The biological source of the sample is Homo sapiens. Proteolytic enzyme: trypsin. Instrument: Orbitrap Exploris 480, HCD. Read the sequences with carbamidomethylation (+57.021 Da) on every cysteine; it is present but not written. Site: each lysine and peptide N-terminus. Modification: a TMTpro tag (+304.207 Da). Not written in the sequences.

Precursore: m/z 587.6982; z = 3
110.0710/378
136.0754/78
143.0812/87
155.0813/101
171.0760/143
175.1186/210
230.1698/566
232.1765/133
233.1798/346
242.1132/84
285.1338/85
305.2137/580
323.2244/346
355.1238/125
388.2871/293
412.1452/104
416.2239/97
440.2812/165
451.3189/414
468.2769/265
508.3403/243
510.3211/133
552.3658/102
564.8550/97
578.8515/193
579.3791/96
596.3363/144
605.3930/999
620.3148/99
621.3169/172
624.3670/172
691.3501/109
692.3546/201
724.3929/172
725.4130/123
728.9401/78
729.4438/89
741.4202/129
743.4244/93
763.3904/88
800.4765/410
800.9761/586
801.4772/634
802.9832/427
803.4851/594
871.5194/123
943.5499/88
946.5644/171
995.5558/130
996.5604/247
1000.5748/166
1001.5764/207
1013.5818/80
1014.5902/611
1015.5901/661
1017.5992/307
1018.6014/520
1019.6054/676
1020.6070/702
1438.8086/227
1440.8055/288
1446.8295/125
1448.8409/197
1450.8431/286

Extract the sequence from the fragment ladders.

The precursor's neutral mass is 1760.073 Da, given m/z 587.6982 and charge 3+.

Reading the y ions from the C-terminus, with water plus a proton (19.018) as the start:
y1 451.3189: +432.3011 = K(+304.21)
y2 508.3403: +57.0214 = G
y3 605.3930: +97.0527 = P
Mass difference, last y ion to MH+: 1155.69 = a gap, not read here

b ions read from the N-terminal end; the starting point is a proton (1.007):
b1 468.2769: +467.2696 = Y with the terminal +304.21
b2 596.3363: +128.0594 = Q
b3 724.3929: +128.0566 = Q

Joining the ladders at b 724.3929 and y 605.3930: 432.30 = K(+304.21)

The matching peptide is YQQKPGK; 1760.077 Da is its calculated mass.

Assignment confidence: 99%
Fragment assignments: 136.0754: imm Y, 305.2137: cleaved tag, 440.2812: a(1), 451.3189: y(1), 468.2769: b(1), 508.3403: y(2), 578.8515: b(4)²⁺, 596.3363: b(2), 605.3930: y(3), 724.3929: b(3)